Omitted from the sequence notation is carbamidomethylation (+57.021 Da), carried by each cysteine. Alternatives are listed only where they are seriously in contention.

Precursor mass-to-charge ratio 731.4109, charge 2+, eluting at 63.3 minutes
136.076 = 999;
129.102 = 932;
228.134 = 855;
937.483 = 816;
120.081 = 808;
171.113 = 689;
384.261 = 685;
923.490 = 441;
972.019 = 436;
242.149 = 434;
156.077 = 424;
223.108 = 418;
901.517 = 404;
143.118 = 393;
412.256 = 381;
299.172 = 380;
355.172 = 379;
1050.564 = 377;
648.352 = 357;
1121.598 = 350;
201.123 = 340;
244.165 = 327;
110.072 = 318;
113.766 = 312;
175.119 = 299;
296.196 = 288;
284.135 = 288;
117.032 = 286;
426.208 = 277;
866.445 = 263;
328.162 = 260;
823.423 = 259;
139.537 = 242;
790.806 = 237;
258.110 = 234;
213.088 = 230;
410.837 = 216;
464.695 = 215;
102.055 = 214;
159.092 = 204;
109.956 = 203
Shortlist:
1. GIGLAIAQQLAAAGAH (firm)
Modified residues: none
Formula: C64H108N20O19
Calculated mass: 1460.8100 Da
Share of listed intensity explained: 44%
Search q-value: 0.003
From protein: Probable short-chain type dehydrogenase/reductase (fabG5, I6YEB6)
Position in protein: 19-34
Taxon: Mycobacterium tuberculosis
Order taken from the database: G1-I2, Q8-A11, G14-A15
Interpreted peaks: y1 +H at 156.077; y3 +GA at 284.135; y4 +A at 355.172; y5 +A at 426.208; y9 at 866.445; y10 +A at 937.483; y11 +I at 1050.564; y12 +A at 1121.598; b2 +GI at 171.113; b3 +G at 228.134; b5 +LA at 412.256; a2 at 143.118; a5 at 384.261; internal GLA at 242.149; internal AQQ at 328.162; imm(H) at 110.072

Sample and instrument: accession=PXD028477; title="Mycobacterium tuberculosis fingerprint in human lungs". Organisms in this study: Homo sapiens and Mycobacterium tuberculosis H37Rv. The sample: material: exhaled breath condensate; extract: total protein, trypsin digest. The sample was digested using trypsin. MS/MS acquired on Q Exactive HF-X.